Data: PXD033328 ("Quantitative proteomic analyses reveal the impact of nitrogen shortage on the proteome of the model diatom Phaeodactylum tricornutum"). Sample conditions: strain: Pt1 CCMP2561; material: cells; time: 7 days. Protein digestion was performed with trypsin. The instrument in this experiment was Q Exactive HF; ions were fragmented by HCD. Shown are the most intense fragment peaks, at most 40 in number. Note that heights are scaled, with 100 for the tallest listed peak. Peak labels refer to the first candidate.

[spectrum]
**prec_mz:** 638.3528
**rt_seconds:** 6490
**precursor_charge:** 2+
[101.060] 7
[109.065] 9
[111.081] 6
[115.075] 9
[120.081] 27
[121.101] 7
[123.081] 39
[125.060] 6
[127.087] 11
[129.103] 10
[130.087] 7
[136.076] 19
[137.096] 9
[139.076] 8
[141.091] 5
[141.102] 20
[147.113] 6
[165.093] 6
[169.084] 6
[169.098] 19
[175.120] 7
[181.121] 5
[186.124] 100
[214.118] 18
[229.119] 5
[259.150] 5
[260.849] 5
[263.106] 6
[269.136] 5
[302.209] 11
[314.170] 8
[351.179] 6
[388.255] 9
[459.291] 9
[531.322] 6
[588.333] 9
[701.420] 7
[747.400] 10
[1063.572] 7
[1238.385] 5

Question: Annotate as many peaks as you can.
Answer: 147.113: y1; 388.255: y3; 459.291: y4; 588.333: y5; 701.420: y6; 214.118: b2; 129.103: y1-18; 130.087: y1-17; 186.124: a2; 314.170: int. IEA; 120.081: Imm-F

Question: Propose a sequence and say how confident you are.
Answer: NVFDVIEALQK
Match confidence: confident, 99%

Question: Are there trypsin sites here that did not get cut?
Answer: No.

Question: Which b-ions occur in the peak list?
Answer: b2.